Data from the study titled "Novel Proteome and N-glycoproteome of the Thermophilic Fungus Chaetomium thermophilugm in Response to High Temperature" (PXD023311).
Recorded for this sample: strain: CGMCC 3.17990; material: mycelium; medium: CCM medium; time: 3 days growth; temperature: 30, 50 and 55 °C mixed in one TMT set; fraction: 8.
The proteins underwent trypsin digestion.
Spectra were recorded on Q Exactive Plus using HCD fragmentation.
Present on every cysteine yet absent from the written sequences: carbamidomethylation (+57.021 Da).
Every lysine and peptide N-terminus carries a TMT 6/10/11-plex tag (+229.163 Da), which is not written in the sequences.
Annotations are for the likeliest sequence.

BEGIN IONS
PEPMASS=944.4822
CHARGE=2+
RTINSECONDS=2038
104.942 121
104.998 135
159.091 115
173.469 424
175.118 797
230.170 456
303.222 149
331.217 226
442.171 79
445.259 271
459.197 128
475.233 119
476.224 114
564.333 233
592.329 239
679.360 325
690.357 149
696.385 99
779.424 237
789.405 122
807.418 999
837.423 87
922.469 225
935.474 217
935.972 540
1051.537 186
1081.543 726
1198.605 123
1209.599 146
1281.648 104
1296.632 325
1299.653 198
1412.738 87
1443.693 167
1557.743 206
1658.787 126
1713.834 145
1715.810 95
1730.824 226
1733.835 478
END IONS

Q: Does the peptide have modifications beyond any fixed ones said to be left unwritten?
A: No, none to report.

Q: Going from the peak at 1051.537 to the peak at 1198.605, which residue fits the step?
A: Subtraction gives 147.068, which matches the residue mass of phenylalanine (F) (147.068).

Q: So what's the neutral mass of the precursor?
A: The expression (m/z − 1.00728) × 2 evaluates to 1886.950 Da.

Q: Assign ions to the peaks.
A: 175.118 is y1 | 476.224 is y3 | 690.357 is y5 | 837.423 is y6 | 1081.543 is y8 | 1209.599 is y9 | 1296.632 is y10 | 1443.693 is y11 | 1557.743 is y12 | 331.217 is b1 | 445.259 is b2 | 592.329 is b3 | 679.360 is b4 | 807.418 is b5 | 1051.537 is b7 | 1198.605 is b8 | 1299.653 is b9 | 1412.738 is b10 | 1713.834 is b12 | 459.197 is y3-NH3 | 789.405 is b5-H2O | 1281.648 is b9-H2O | 303.222 is a1 | 564.333 is a3 | 779.424 is a5 | 935.474 is precursor-H2O++ | 935.972 is precursor-NH3++ | 159.091 is immonium W | 230.170 is whole tag

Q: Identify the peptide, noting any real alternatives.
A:
1. TNFSQPFFTIWDR: very high

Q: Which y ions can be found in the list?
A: y1, y3, y5, y6, y8, y9, y10, y11 and y12.

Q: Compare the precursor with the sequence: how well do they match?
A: With a calculated m/z of 944.4832, the error comes to -1.0 ppm.

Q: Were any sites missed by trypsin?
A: The peptide contains none.